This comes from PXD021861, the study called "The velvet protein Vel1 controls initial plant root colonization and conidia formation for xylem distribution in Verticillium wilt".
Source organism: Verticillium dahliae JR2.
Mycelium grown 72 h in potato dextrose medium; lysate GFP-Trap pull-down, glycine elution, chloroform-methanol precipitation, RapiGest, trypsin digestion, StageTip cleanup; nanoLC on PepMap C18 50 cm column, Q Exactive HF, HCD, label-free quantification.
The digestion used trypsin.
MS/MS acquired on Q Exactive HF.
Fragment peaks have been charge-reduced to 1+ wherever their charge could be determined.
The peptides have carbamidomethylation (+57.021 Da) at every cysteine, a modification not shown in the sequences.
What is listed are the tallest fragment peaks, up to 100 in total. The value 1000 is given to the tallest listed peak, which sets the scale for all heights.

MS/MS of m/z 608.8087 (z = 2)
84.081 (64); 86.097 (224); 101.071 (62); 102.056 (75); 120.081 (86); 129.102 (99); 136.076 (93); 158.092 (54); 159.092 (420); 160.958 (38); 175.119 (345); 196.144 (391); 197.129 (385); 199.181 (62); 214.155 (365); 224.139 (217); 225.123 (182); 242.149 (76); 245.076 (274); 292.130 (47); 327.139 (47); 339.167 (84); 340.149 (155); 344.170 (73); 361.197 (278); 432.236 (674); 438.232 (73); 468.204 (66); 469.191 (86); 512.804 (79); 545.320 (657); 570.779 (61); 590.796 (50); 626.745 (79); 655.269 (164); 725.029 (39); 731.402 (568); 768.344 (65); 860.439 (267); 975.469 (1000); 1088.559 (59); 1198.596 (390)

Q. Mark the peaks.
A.
ion	m/z
y1	175.119
y2	361.197
y3	432.236
y4	545.320
y5	731.402
y6	860.439
y7	975.469
y8	1088.559
b2	242.149
y1-NH3	158.092
y2-NH3	344.170
b2-H2O	224.139
b2-NH3	225.123
b3-H2O	339.167
b3-NH3	340.149
b4-H2O	468.204
b4-NH3	469.191
b5-NH3	655.269
b6-NH3	768.344
a1	101.071
a2	214.155
internal DE	245.076
L/I immonium	86.097
E immonium	102.056
W immonium	159.092

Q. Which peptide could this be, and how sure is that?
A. QLDEWLAWR [99%]

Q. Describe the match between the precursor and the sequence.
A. -0.7 ppm, based on a calculated m/z of 608.8091.

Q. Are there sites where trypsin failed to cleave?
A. There are none.

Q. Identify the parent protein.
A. Eukaryotic translation initiation factor 3 subunit B (PRT1, A0A2J8DTU9), residues 682 to 690.